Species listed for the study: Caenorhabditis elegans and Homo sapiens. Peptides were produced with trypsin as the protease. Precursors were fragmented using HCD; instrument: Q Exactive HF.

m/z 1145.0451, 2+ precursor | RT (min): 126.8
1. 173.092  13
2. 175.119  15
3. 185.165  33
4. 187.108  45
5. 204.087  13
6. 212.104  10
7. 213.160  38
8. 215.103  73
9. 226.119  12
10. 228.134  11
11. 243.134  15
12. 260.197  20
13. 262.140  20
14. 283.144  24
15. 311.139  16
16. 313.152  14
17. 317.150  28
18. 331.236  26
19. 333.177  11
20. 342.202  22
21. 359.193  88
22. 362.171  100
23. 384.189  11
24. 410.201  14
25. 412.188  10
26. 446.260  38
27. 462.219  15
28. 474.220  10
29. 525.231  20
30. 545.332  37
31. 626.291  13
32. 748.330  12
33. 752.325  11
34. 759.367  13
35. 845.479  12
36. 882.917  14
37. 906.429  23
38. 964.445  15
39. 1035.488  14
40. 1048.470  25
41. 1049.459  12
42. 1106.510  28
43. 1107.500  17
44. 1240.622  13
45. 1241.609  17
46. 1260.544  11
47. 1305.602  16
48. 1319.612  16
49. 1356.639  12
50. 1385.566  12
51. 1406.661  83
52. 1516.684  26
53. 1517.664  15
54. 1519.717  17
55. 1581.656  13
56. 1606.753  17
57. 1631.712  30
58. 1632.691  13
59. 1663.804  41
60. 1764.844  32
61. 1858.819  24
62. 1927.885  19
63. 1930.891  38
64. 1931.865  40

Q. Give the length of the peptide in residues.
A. The peptide is 20 residues long.

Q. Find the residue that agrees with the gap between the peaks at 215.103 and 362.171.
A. The gap is 147.068, which matches phenylalanine (F), residue mass 147.068.

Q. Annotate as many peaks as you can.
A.
262.140	y2+ +DK
359.193	y3+ +P
474.220	y4+ +D
759.367	y6+ +RE
906.429	y7+ +F
1035.488	y8+ +E
1106.510	y9+ +A
1319.612	y11+ +NV
1406.661	y12+ +S
1519.717	y13+ +I
1606.753	y14+ +S
1663.804	y15+ +G
1764.844	y16+ +T
882.917	y16++
1927.885	y17+ +Y
964.445	y17++
215.103	b2+ +DV
362.171	b3+ +F
525.231	b4+ +Y
626.291	b5+ +T
1930.891	b17+
752.325	b7-H2O+
187.108	a2+
283.144	internal-FY-CO
311.139	internal-FY
412.188	internal-FYT

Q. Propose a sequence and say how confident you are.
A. DVFYTGSISNVAEFREDPDK
Certainty: confident, 99%

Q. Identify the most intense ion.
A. The peak at m/z 362.171 is b3+: the first 3 residues (DVF), charge 1+.